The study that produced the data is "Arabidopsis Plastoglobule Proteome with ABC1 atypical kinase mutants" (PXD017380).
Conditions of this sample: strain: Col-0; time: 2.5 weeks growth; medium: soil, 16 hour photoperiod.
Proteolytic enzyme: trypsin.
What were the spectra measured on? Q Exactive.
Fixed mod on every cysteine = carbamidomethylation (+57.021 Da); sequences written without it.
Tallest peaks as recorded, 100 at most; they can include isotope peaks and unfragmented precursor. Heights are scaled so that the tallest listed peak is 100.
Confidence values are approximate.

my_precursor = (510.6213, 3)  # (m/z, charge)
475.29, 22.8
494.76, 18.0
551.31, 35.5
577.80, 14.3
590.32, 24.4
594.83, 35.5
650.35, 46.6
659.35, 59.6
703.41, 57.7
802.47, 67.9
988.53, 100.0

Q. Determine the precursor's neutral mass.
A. Applying (m/z − 1.00728) × 3 yields 1528.842 Da.

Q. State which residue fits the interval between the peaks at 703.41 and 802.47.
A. The gap equals 99.06 and corresponds to valine (V), which has a residue mass of 99.07.

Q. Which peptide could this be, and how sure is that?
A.
- VIESLGEVLDKAEK (secure, 99%)

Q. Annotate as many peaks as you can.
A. {"475.29": "y4", "494.76": "y9++", "551.31": "y10++", "590.32": "y5", "594.83": "y11++", "650.35": "y12-H2O++", "659.35": "y12++", "703.41": "y6", "802.47": "y7", "988.53": "y9"}

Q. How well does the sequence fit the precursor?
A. The calculated m/z comes out at 510.6189, for an error of +4.7 ppm.

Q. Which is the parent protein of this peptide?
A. Translation initiation factor IF-2, chloroplastic (At1g17220, Q9SHI1), residues 147 to 160 (other genes whose proteins hold it: 1).

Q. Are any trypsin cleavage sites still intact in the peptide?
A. Number missed: 1, directly after K11.